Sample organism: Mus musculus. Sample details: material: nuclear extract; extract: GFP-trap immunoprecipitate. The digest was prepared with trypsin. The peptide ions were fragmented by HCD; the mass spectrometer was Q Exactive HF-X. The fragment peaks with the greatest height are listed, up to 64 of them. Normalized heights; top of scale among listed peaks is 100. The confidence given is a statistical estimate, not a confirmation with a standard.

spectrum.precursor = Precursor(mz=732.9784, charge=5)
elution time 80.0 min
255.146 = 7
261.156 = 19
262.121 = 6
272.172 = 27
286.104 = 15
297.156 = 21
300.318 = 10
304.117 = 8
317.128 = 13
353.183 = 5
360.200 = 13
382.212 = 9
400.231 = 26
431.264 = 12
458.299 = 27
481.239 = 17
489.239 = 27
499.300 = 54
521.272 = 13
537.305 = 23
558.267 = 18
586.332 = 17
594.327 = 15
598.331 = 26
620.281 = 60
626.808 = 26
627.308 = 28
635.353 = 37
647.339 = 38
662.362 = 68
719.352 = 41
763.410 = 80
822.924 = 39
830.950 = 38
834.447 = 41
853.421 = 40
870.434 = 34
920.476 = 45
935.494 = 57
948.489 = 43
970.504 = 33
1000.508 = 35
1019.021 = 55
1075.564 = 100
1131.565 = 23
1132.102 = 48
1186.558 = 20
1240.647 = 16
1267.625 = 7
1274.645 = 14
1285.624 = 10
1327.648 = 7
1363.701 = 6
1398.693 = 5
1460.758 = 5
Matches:
#1 REIHLNGCSLEMLSRPSLLITDSFNATYVQPR (90%)
PTMs: none
Formula: C159H258N46O49S2
Calculated mass: 3659.8552 Da
Bonds covered: 12 of 31
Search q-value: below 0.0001
Protein: Cleavage and polyadenylation specificity factor subunit 2 (Cpsf2, O35218)
Location: 180-211
Precursor neutral mass: 3659.856 Da
Labelled peaks:
1075.56 b19++
662.36 y5
1019.02 b18++
499.30 y4
1132.10 b20++
948.49 y8
834.45 y7
1000.51 b27+++
870.43 b15++
627.31 b11++ 13C
272.17 y2
400.23 y3
626.81 b11++
1274.65 b23-H2O++
382.21 b6++
255.15 b6+++
262.12 internal-FN